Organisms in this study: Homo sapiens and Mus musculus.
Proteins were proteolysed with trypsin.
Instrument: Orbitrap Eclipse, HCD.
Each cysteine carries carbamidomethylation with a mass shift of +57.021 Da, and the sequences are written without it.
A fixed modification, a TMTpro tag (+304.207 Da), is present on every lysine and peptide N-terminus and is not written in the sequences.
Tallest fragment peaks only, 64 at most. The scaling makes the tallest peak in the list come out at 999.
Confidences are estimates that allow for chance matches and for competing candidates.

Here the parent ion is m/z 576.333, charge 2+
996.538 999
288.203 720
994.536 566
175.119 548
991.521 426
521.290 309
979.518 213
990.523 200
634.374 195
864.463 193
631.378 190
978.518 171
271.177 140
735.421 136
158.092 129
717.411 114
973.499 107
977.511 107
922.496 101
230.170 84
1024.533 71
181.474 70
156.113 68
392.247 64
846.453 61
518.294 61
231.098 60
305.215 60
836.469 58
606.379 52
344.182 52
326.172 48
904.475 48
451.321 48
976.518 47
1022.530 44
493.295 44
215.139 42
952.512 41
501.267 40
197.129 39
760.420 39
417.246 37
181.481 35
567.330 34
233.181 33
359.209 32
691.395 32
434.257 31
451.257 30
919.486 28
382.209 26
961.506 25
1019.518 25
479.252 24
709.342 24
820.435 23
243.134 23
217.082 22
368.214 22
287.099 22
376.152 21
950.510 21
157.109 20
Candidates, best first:
  SEITELR - more likely than not, 65%
  SELTELR - less likely, 30%
Leucine and isoleucine cannot be told apart here.
Labelled peaks, taking the likeliest candidate:
* 157.11 = y1-H2O
* 158.09 = y1-NH3
* 175.12 = y1
* 197.13 = int IT-H2O
* 215.14 = int IT
* 231.10 = int TE
* 243.13 = int EI
* 271.18 = y2-NH3
* 288.20 = y2
* 305.22 = whole tag
* 326.17 = int EIT-H2O
* 344.18 = int EIT
* 392.25 = b1
* 417.25 = y3
* 493.30 = a2
* 501.27 = y4-NH3
* 518.29 = y4
* 521.29 = b2
* 567.33 = parent-H2O++
* 606.38 = a3
* 631.38 = y5
* 634.37 = b3
* 717.41 = b4-H2O
* 735.42 = b4
* 760.42 = y6
* 836.47 = a5
* 846.45 = b5-H2O
* 864.46 = b5